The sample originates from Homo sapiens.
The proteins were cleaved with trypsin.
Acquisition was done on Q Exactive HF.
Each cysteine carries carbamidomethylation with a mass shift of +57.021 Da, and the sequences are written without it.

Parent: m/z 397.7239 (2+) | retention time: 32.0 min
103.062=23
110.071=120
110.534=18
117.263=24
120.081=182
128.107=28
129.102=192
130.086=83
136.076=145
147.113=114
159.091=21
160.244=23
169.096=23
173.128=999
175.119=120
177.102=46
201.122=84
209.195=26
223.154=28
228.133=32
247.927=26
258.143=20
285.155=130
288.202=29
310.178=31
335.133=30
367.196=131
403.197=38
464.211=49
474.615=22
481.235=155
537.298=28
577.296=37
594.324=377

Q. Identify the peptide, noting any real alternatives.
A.
- SIGNIYK (confidence 0.90)

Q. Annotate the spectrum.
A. {"129.102": "y1-H2O", "130.086": "y1-NH3", "136.076": "immonium Y", "147.113": "y1", "173.128": "a2", "201.122": "b2", "228.133": "internal NI", "258.143": "b3", "285.155": "internal IGN", "310.178": "y2", "537.298": "y4", "577.296": "y5-NH3", "594.324": "y5"}

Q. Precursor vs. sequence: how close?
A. Theoretical m/z 397.7240; mass error -0.2 ppm.

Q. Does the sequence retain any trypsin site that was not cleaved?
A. No site was missed.